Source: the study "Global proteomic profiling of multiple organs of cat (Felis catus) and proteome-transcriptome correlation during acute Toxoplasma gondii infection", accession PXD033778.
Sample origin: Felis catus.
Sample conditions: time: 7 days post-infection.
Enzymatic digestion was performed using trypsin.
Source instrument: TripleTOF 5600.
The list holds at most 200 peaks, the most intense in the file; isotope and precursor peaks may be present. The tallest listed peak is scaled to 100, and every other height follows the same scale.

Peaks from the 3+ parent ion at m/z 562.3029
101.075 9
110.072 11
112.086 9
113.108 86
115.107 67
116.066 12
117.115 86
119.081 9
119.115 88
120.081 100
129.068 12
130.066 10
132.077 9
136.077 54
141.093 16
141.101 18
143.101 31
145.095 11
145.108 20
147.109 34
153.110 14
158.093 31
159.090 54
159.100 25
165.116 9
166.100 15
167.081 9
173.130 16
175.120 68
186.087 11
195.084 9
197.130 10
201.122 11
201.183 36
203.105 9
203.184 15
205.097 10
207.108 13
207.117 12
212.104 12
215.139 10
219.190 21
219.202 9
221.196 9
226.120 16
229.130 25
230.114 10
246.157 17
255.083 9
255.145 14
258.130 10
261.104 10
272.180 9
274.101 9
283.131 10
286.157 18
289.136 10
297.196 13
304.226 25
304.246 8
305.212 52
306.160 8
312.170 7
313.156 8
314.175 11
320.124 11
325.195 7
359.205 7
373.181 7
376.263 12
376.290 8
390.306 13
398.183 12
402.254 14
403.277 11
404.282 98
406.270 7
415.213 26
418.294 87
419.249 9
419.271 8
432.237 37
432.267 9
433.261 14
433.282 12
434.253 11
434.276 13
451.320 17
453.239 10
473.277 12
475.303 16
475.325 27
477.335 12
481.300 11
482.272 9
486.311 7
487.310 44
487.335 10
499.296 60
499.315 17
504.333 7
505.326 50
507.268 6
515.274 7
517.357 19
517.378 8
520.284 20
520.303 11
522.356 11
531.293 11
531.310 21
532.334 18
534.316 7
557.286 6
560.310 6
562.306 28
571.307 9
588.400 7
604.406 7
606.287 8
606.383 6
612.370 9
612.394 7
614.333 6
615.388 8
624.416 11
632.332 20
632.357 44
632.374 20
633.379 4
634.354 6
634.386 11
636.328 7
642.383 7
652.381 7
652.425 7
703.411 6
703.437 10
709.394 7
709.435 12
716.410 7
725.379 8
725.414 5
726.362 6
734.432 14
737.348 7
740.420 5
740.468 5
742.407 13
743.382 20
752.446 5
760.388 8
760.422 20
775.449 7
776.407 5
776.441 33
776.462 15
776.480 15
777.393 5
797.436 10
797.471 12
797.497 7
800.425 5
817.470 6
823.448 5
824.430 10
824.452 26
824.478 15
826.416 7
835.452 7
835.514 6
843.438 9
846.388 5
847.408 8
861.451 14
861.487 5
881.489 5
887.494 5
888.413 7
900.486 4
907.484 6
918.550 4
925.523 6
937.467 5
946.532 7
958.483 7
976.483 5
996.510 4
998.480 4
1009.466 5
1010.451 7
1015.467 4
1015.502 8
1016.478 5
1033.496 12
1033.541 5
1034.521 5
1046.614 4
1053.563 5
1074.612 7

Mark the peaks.
175.12: y1 +R | 246.16: y2 +A | 432.24: y3 +W | 531.31: y4 +V | 632.36: y5 +T | 760.42: y6 +Q | 861.45: y7 +T | 976.48: y8 +D | 1033.50: y9 +G | 418.29: b1 +(itraq8)-L | 505.33: b2 +S | 709.44: b4 +FG | 824.45: b5 +D | 1053.56: b7 +TQ | 158.09: y1-17 | 229.13: y2-17 | 415.21: y3-17 | 614.33: y5-18 | 742.41: y6-18 | 743.38: y6-17 | 843.44: y7-18 | 958.48: y8-18 | 1015.50: y9-18 | 1016.48: y9-17 | 487.31: b2-18 | 634.39: b3-18 | 907.48: b6-18 | 390.31: a1 | 477.34: a2 | 624.42: a3 | 562.31: precursor^3 | 320.12: int(FGD) | 112.09: imm. R-17 | 159.09: imm. W | 305.21: tag ion | 113.11: tag reporter | 115.11: tag reporter | 117.12: tag reporter | 119.12: tag reporter

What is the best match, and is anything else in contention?
(itraq8)-LSFGDTQTVWAR [0.99]

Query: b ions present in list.
b1, b2, b4, b5 and b7.

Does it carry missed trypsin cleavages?
Count: 0.

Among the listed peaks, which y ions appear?
y1, y2, y3, y4, y5, y6, y7, y8 and y9.

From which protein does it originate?
DMAP1-binding domain-containing protein (DIP2C, A0ABI7Y0X5), residues 1469 to 1480.